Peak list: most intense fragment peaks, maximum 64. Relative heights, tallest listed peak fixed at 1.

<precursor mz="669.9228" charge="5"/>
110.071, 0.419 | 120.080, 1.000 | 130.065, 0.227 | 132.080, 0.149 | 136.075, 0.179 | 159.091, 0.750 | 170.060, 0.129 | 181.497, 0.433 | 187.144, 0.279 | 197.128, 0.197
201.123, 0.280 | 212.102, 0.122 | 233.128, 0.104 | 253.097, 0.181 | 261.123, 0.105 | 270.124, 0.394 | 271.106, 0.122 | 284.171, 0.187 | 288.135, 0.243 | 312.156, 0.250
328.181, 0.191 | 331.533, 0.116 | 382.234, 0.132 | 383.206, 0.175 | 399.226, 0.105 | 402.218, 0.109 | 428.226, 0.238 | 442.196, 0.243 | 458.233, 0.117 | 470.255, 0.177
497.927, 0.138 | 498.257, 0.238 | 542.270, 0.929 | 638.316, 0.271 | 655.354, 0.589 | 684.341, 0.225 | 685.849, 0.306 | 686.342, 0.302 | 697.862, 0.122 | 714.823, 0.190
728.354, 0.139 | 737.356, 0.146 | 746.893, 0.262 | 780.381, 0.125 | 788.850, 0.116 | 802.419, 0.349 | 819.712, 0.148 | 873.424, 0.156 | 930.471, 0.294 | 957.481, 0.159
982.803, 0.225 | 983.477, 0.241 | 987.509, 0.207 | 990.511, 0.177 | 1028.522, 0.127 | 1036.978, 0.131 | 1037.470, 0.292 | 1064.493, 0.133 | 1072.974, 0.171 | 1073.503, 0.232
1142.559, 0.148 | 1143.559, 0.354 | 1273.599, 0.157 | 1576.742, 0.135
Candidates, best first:
1. WTLPNWWYHYLMHFPANTGGAFINSGHK [good]
Modifications: none | Molecular formula: C161H213N41O37S | Calculated mass: 3344.5767 Da | Mass error: +0.3 ppm | Explained intensity: 48% | Bonds covered: 10 of 27 | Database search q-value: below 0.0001 | Source protein: acid phosphatase (GAP50, A0A125YT84) | Precursor neutral mass: 3344.578 Da | Order not shown by the fragments: W1-T2, L3-F14, A16-T18, G20-A21, S25-G26, H27-K28
Matched peaks:
120.080	immonium F
542.270	y5
159.091	immonium W
655.354	y6
110.071	immonium H
270.124	b2-H2O
802.419	y7
685.849	y14 2+
930.471	y9
1037.470	b15 2+ isotope
638.316	y6-NH3
288.135	b2
428.226	y4
987.509	y10
328.181	y6 2+
284.171	y2
136.075	immonium Y
383.206	b3-H2O
1036.978	b15 2+
780.381	b6-H2O
212.102	internal-PN

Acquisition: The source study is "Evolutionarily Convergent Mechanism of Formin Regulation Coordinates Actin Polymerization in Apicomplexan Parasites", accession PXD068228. Taxon: Toxoplasma gondii ME49. Sample conditions: strain: ME49; extract: in-gel tryptic digest. Cleaved with trypsin. The data come from Orbitrap Eclipse.